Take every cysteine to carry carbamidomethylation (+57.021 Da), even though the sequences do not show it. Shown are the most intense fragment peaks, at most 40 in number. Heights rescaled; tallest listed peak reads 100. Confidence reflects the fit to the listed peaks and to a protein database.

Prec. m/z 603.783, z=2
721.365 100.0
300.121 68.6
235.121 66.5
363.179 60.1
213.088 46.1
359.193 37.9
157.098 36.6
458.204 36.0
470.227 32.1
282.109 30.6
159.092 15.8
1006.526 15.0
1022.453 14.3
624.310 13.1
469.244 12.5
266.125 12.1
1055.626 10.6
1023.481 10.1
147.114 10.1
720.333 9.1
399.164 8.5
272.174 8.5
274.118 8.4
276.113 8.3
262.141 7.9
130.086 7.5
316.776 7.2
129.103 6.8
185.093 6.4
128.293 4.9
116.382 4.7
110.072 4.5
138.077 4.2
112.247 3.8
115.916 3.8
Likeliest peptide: SPDWPHQPN(+0.98)K, 0.99
Modified residues: deamidation on N9 | Elemental formula: C54H75N15O17 | Explained intensity: 79% | Bonds covered: 7 of 9 | Protein: Leucine-rich repeat and immunoglobulin-like domain-containing nogo receptor-interacting protein 1 (LINGO1, Q96FE5) | Species: Homo sapiens | Order taken from the database: S1-P2, H6-Q7
What each peak is: imm H = 110.07, y1-H2O = 129.10, y1-NH3 = 130.09, y1 = 147.11, a2 = 157.10, imm W = 159.09, b2 = 185.09, internal PD = 213.09, internal PH = 235.12, y2 = 262.14, internal HQ = 266.13, b3-H2O = 282.11, b3 = 300.12, y3 = 359.19, internal PHQ = 363.18, y4-H2O = 469.24, y4-NH3 = 470.23, y5 = 624.31, y6 = 721.37

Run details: Sample from Homo sapiens. Ion dissociation was performed by HCD.